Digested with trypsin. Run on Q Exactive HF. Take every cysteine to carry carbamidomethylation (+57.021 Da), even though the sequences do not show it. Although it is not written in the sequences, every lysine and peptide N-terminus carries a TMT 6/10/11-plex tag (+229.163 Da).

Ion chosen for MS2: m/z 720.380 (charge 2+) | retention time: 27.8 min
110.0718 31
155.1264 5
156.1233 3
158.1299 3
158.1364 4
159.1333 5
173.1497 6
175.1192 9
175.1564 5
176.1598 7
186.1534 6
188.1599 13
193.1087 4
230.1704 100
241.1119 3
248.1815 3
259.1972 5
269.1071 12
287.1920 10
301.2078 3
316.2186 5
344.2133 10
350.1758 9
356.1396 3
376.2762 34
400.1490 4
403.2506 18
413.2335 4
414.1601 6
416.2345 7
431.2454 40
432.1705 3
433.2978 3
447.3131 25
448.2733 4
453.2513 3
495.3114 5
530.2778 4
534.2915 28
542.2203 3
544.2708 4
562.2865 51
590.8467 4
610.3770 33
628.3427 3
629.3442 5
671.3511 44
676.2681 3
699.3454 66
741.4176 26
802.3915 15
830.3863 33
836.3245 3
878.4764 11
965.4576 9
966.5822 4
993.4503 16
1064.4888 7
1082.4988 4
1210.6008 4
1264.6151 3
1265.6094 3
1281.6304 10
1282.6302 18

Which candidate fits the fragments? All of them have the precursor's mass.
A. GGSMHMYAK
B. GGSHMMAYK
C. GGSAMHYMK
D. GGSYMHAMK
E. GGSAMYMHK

A, that is, GGSMHMYAK. Matched b and y ion counts: 14 for A, 10 for B, 5 for C, 5 for D and 5 for E.

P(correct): 0.99
Fragment ions:
m/z 230.1704: whole tag
m/z 699.3454: b5
m/z 562.2865: b4
m/z 671.3511: a5
m/z 431.2454: b3
m/z 376.2762: y1
m/z 610.3770: y3
m/z 830.3863: b6
m/z 110.0718: imm. H
m/z 534.2915: a4
m/z 741.4176: y4
m/z 447.3131: y2
m/z 403.2506: a3
m/z 993.4503: b7
m/z 802.3915: a6
m/z 269.1071: internal MH
m/z 878.4764: y5
m/z 287.1920: b1
m/z 344.2133: b2
m/z 965.4576: a7
m/z 350.1758: b5^2
m/z 1064.4888: b8
m/z 316.2186: a2
m/z 259.1972: a1
m/z 400.1490: internal MHM
m/z 413.2335: b3-H2O
m/z 544.2708: b4-H2O
m/z 356.1396: internal SMH
m/z 432.1705: internal HMY
m/z 241.1119: internal MH-CO